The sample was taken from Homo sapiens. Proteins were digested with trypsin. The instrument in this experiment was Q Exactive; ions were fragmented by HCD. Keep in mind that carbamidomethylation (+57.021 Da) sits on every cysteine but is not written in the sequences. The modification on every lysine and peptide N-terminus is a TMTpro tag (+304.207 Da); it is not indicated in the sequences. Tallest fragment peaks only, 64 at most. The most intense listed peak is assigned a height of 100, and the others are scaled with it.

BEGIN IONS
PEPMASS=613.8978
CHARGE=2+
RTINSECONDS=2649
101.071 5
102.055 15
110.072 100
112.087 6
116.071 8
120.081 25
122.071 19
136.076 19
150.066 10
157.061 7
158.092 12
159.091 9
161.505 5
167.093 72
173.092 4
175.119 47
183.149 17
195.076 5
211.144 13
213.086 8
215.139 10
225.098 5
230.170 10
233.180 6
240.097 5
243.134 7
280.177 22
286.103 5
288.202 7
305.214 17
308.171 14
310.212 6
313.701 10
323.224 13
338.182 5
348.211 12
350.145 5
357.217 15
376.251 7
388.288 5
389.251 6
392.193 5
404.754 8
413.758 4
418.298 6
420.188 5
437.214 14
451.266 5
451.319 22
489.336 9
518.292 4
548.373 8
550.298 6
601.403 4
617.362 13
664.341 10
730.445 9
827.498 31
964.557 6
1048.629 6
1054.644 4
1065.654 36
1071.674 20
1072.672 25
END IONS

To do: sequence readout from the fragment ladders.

Precursor m/z 613.8978, charge 2+, neutral mass 1225.781 Da.

The y ions, taken from the C-terminus, build up from water plus a proton (19.018):
y1 175.119: +156.101 = R
y2 288.202: +113.083 = L/I
y? 601.403: +313.201 = a gap, left open
MH+ exceeds the last y ion by 625.39, corresponding to a gap, left open

b ladder (N-terminus first), start = proton (1.007):
b1 376.251: +375.244 = A with the terminal +304.21
b2 489.336: +113.085 = L/I

Joining the ladders at b 489.336 and y 601.403: 137.06 = H

Reading, N- to C-terminus: ALH[313.201]LR (unresolved stretches are given as masses). Leu and Ile weigh the same, so both are written L.

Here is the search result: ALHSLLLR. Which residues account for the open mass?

313.201 Da is SLL, whose residues add up to 313.200.
Peptide mass: 1225.783 Da (calculated).

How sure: high
Marked peaks:
m/z 175.12: y1+
m/z 288.20: y2+
m/z 601.40: y5+
m/z 376.25: b1+
m/z 489.34: b2+
m/z 357.22: b4++
m/z 413.76: b5++
m/z 158.09: y1-NH3+
m/z 348.21: b4-H2O++
m/z 404.75: b5-H2O++
m/z 338.18: internal LHS
m/z 451.27: internal LHSL
m/z 110.07: H immonium
m/z 112.09: R-NH3 immonium
m/z 305.21: cleaved tag